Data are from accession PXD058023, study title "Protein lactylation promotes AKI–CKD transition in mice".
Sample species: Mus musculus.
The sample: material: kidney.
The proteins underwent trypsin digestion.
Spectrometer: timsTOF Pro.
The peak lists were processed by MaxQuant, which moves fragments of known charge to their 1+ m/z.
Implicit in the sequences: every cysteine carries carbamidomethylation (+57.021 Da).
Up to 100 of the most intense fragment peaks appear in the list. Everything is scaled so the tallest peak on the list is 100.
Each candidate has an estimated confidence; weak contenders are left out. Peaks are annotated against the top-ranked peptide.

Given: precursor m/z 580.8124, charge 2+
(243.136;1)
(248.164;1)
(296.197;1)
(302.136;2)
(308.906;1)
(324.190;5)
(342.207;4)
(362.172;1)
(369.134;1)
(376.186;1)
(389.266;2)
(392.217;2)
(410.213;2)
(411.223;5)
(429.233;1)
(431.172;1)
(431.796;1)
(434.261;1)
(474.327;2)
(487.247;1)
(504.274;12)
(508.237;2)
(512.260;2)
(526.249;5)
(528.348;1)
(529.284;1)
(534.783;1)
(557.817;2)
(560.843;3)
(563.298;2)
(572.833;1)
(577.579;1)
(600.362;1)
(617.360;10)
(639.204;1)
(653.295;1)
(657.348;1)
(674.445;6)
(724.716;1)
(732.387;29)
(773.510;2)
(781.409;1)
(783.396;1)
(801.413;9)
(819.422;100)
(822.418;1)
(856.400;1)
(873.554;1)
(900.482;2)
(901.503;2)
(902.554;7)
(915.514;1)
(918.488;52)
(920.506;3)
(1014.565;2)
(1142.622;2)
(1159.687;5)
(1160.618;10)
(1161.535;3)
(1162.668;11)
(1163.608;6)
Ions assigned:
504.274: y3 +DK(hib)R
617.360: y4 +L
732.387: y5 +D
819.422: y6 +S
410.213: y6++
918.488: y7 +V
243.136: b2 +EL
429.233: b4 +VS
657.348: b6 +DL
487.247: y3-NH3
801.413: y6-H2O
900.482: y7-H2O
324.190: b3-H2O
411.223: b4-H2O
526.249: b5-H2O
1160.618: prec
302.136: int VSD
Sequence: ELVSDLDK(hib)R
Probability: 90%
Modified residues: hydroxyisobutyrylation on K8
Monoisotopic mass: 1159.6085 Da
Cleavages seen: 5 of 8
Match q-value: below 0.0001
Order not shown by the fragments: E1-L2, D7-R9